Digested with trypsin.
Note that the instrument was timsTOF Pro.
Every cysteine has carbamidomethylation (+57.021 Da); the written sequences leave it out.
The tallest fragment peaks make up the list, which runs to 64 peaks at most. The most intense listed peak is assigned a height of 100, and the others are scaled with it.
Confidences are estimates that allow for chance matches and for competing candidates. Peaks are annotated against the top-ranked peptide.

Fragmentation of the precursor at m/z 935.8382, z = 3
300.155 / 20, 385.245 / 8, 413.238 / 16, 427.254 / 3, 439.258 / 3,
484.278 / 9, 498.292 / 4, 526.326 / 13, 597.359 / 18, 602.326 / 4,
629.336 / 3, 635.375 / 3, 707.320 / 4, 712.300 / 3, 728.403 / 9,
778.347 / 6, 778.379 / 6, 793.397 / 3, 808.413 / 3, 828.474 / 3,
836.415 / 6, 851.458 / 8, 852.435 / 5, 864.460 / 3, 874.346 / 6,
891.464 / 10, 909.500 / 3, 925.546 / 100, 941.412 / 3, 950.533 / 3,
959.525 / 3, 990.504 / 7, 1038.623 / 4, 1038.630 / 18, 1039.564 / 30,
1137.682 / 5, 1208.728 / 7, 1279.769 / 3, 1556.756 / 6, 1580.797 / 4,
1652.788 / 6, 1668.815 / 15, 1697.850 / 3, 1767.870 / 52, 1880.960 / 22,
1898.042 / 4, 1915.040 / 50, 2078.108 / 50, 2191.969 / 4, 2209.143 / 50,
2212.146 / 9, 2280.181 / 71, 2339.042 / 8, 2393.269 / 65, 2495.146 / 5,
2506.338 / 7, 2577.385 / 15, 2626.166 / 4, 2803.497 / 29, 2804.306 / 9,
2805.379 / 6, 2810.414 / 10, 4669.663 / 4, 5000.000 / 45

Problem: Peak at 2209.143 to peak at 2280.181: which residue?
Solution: The step is 71.038; alanine (A) has residue mass 71.037 and matches it.

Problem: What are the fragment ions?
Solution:
m/z 602.326: y5
m/z 925.546: y8 +PLL
m/z 1038.630: y9 +I
m/z 1208.728: y11 +AV
m/z 1279.769: y12 +A
m/z 909.500: y17++
m/z 1915.040: y18 +P
m/z 2078.108: y19 +Y
m/z 1039.564: y19++
m/z 2209.143: y20 +M
m/z 2280.181: y21 +A
m/z 2393.269: y22 +I
m/z 2506.338: y23 +I
m/z 2577.385: y24 +A
m/z 300.155: b3 +VEA
m/z 413.238: b4 +I
m/z 526.326: b5 +I
m/z 597.359: b6 +A
m/z 728.403: b7 +M
m/z 891.464: b8 +Y
m/z 1668.815: b16
m/z 1767.870: b17 +V
m/z 1880.960: b18 +I
m/z 385.245: a4
m/z 427.254: int. EAII
m/z 439.258: int. PLLD

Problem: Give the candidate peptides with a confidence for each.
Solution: VEAIIAMYPEGHQSAAVIPLLDLAQR 99%

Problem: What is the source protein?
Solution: Uncharacterized protein (QVE165_LOCUS35807, A0A815JXI2, Adineta steineri), residues 60 to 85; number of other genes with the same peptide: 2.

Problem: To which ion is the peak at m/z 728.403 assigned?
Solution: m/z 728.403 is b7: the first 7 residues (VEAIIAM), charge 1+.

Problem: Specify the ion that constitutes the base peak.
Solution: The peak at m/z 925.546 belongs to y8, i.e. the last 8 residues (PLLDLAQR), charge 1+.